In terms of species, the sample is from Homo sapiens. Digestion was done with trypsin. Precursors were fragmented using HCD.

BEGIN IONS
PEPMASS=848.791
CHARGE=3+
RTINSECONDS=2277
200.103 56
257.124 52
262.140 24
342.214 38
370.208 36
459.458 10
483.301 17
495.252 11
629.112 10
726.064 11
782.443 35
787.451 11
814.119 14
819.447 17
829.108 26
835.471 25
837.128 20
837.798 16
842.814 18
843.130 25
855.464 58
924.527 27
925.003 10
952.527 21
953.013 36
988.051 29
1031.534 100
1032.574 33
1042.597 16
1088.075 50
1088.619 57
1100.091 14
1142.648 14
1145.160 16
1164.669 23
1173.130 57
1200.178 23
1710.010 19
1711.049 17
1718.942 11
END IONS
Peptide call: AQGLLSAGHPEGEQIIRLQGQVDK, 90%
Modified residues: none | Chemical formula: C109H182N34O36 | Share of listed intensity explained: 43% | Protein match: Spectrin beta chain, erythrocytic (SPTB, P11277)
Peak identities:
262.14 y2
855.46 y15²⁺
1031.53 y19²⁺
1088.08 y20²⁺
1173.13 y22²⁺
200.10 b2
257.12 b3
370.21 b4
342.21 a4